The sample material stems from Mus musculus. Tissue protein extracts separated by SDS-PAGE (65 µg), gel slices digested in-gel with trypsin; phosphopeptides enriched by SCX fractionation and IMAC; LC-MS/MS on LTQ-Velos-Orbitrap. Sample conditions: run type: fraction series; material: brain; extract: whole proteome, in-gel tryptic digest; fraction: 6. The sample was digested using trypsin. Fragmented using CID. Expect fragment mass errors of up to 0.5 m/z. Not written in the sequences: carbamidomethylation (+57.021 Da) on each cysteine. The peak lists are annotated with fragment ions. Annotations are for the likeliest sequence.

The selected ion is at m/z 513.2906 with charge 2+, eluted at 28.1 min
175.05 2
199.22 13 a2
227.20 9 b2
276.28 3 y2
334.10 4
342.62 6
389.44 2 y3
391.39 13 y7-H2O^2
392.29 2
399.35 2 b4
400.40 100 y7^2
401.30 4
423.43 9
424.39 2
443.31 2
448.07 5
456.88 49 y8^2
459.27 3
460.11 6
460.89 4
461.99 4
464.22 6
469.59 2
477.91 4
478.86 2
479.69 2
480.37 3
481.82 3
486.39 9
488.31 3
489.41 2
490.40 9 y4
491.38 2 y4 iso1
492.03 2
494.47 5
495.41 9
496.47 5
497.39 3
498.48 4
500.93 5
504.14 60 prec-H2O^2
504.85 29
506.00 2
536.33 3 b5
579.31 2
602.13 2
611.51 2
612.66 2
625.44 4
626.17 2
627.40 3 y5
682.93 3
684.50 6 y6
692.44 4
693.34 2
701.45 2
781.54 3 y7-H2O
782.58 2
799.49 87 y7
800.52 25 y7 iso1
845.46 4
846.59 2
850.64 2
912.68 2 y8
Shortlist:
* ILN[+0.9840]GHTLTR | firm, 99%
Modified residues: deamidation on N3 | Bond coverage: 7 of 8 | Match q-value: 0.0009 | Organism: Mus musculus | Order taken from the database: T8-R9